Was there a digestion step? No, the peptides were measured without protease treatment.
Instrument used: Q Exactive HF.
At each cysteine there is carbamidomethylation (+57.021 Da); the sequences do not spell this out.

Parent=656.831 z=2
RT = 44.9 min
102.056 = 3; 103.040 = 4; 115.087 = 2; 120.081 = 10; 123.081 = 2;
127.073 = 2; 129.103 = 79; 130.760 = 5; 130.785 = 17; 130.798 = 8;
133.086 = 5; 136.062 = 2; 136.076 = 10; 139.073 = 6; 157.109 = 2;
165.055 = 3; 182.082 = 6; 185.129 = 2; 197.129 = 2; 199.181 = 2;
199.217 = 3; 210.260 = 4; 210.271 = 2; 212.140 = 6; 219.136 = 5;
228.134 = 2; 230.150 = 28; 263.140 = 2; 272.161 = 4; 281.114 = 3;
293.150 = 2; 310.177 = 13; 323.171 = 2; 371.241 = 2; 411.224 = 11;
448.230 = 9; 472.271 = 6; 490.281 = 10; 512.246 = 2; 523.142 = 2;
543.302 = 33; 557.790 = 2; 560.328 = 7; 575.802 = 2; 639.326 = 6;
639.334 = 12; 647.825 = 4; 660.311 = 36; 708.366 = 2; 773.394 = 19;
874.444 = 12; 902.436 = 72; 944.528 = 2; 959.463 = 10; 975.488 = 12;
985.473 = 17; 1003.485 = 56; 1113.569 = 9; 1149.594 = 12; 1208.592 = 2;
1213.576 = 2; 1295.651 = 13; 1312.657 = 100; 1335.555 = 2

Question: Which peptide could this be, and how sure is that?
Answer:
1) RQYPDLETKY, 0.99

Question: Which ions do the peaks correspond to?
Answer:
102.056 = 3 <Imm-E>; 103.040 = 4 <?>; 115.087 = 2 <?>; 120.081 = 10 <?>; 123.081 = 2 <?>;
127.073 = 2 <?>; 129.103 = 79 <?>; 130.760 = 5 <?>; 130.785 = 17 <?>; 130.798 = 8 <?>;
133.086 = 5 <?>; 136.062 = 2 <?>; 136.076 = 10 <Imm-Y>; 139.073 = 6 <?>; 157.109 = 2 <?>;
165.055 = 3 <?>; 182.082 = 6 <y1>; 185.129 = 2 <?>; 197.129 = 2 <?>; 199.181 = 2 <?>;
199.217 = 3 <?>; 210.260 = 4 <?>; 210.271 = 2 <?>; 212.140 = 6 <?>; 219.136 = 5 <?>;
228.134 = 2 <?>; 230.150 = 28 <?>; 263.140 = 2 <?>; 272.161 = 4 <?>; 281.114 = 3 <?>;
293.150 = 2 <y2-NH3>; 310.177 = 13 <y2>; 323.171 = 2 <?>; 371.241 = 2 <?>; 411.224 = 11 <y3>;
448.230 = 9 <b3>; 472.271 = 6 <?>; 490.281 = 10 <?>; 512.246 = 2 <?>; 523.142 = 2 <?>;
543.302 = 33 <?>; 557.790 = 2 <?>; 560.328 = 7 <?>; 575.802 = 2 <?>; 639.326 = 6 <?>;
639.334 = 12 <?>; 647.825 = 4 <p-H2O++>; 660.311 = 36 <b5>; 708.366 = 2 <?>; 773.394 = 19 <b6>;
874.444 = 12 <a7>; 902.436 = 72 <b7>; 944.528 = 2 <?>; 959.463 = 10 <?>; 975.488 = 12 <a8>;
985.473 = 17 <b8-H2O>; 1003.485 = 56 <b8>; 1113.569 = 9 <b9-H2O>; 1149.594 = 12 <?>; 1208.592 = 2 <?>;
1213.576 = 2 <?>; 1295.651 = 13 <?>; 1312.657 = 100 <p>; 1335.555 = 2 <?>